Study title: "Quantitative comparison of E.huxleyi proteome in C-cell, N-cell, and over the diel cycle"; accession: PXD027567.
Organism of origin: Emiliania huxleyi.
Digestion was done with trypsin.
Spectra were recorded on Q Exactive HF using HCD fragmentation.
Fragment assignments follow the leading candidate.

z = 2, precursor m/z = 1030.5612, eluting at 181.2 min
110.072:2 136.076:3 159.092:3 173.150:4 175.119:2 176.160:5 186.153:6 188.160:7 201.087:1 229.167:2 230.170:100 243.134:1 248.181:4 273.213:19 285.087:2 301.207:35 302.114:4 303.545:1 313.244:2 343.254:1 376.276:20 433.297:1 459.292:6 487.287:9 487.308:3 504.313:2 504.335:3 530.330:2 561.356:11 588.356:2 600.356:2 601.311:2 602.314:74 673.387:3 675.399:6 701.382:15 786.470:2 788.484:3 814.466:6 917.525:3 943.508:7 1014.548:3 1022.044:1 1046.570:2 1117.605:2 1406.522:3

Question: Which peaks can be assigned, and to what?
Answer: immonium W 159.092, internal EA 201.087, intact tag 230.170, internal IE 243.134, a1 273.213, b1 301.207, internal WD 302.114, y1 376.276, a2 459.292, b2 487.287, y2-NH3 487.308, y2 504.335, y3 561.356, b3 602.314, a4 673.387, y4 675.399, b4 701.382, a5 786.470, y5 788.484, b5 814.466, y6 917.525, b6 943.508, b7 1014.548, p-NH3++ 1022.044, y7 1046.570, y8 1117.605

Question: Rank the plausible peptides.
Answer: {"(tmt)-AWDVIEAEELNGQK(tmt)": "high"}

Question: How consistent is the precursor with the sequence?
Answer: m/z (calc) = 1030.5569; error = +4.2 ppm.

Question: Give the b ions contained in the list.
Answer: b1, b2, b3, b4, b5, b6 and b7.

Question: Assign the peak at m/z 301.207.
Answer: Ion b1 is the peak at m/z 301.207: the first residue (A), charge 1+.

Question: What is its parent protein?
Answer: Glycerol-3-phosphate dehydrogenase [NAD(+)] (EHUX00137_LOCUS27925, A0A7S3WNR7), residues 336 to 349 (other genes whose proteins hold it: 2).